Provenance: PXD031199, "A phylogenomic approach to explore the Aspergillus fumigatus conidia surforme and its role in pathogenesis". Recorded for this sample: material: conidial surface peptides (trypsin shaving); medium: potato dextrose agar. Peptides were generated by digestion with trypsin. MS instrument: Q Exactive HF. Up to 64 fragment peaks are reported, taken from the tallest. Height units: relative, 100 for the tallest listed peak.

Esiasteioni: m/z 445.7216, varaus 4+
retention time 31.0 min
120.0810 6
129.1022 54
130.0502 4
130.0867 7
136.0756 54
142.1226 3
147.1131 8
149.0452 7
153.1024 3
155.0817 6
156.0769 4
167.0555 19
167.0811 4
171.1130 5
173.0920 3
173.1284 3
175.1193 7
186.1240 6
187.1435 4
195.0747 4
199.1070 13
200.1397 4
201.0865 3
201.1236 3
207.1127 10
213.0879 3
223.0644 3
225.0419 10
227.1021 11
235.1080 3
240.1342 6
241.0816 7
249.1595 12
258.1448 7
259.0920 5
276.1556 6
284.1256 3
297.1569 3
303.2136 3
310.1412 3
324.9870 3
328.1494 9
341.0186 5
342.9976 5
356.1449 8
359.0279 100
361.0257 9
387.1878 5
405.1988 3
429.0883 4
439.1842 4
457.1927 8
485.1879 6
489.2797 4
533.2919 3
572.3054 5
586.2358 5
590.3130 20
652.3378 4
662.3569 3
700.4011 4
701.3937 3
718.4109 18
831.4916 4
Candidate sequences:
1. TPEEEEAYIKGKEEK: very high
Chemical formula: C77H122N18O30
Monoisotopic mass: 1778.8574 Da
Precursor mass error: -0.1 ppm
Intensity explained: 46%
Cleavages seen: 11 of 14
Residues whose order the peaks leave open: T1-P2, E6-Y8
Explained peaks:
129.10: y1-H2O+
130.09: y1-NH3+
136.08: imm. Y
147.11: y1+
171.11: a2+
199.11: b2+
258.14: y2-H2O+
276.16: y2+
310.14: b3-H2O+
328.15: b3+
356.14: internal PEE
387.19: y3-H2O+
405.20: y3+
439.18: b4-H2O+
457.19: b4+
485.19: internal PEEE
533.29: y4+
572.31: y5-H2O+
586.24: b5+
590.31: y5+
700.40: y6-H2O+
718.41: y6+
831.49: y7+